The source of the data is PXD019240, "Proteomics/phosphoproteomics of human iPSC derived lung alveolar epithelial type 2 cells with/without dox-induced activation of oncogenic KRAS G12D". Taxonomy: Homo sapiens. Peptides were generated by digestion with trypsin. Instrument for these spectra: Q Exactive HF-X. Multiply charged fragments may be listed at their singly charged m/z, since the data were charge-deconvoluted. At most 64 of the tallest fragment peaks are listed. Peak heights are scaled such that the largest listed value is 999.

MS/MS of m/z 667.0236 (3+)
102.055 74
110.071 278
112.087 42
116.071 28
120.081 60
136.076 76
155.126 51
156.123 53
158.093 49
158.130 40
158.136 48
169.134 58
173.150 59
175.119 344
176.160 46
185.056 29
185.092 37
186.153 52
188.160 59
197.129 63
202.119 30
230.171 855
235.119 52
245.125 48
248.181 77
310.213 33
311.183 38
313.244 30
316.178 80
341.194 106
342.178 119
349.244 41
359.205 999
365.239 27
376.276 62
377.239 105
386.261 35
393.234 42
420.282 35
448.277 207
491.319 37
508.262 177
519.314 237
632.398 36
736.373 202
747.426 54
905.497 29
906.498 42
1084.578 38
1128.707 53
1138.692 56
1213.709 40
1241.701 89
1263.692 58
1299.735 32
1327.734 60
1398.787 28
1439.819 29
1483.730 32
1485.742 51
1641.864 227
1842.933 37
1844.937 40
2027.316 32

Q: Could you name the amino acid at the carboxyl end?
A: Arginine, R.

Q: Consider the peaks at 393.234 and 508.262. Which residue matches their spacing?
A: A residue mass of 115.027, that of aspartate (D), matches the observed gap of 115.028.

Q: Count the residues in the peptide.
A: Residues: 13.

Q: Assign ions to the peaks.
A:
y1 +R	175.119
y3 +PS	359.205
y9	1263.692
b1 +[+229.1629]-Y	393.234
b2 +D	508.262
b4 +LD	736.373
b7 +FK[+229.1629]S	1327.734
y1-NH3	158.093
y2-NH3	245.125
y3-H2O	341.194
y3-NH3	342.178
a1	365.239
a7	1299.735
imm(R-NH3)	112.087
imm(F)	120.081
imm(Y)	136.076
whole tag	230.171

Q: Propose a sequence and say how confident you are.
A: [+229.1629]-YDLDFK[+229.1629]SPTDPSR, secure, 99%

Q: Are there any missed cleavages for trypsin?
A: 1, on the C-terminal side of K6.